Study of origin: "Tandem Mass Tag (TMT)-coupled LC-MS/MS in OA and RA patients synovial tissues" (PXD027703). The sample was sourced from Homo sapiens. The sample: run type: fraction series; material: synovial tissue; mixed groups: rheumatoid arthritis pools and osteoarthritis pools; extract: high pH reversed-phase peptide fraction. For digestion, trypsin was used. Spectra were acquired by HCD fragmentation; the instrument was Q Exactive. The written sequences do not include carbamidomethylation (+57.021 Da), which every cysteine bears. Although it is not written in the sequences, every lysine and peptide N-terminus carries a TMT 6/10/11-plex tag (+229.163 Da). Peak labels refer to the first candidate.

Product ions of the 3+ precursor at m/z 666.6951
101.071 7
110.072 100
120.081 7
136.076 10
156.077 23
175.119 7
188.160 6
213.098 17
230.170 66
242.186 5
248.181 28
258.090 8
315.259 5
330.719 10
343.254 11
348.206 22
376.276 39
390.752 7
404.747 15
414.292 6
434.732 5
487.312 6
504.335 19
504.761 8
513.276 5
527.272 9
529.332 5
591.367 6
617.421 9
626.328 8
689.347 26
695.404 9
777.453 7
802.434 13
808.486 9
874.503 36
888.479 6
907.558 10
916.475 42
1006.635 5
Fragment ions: Imm-H 110.07 | tag ion 230.17 | b6 916.48 | y1 376.28 | y5 874.50 | b4 689.35 | y2 504.34 | b5 802.43 | b1 343.25 | y3 617.42 | b7++ 527.27 | internal PC 258.09 | y4 777.45 | Imm-Q 101.07 | a6 888.48 | y2-NH3 487.31 | b2 414.29 | a1 315.26
Rank 1: LACDLNHAPCIQK
How sure: 0.99
Modified residues: only the fixed ones | Molecular formula: C80[13C]8H146N22[15N]2O24S2 | Precursor mass error: +2.1 ppm | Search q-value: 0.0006 | Taxon: Homo sapiens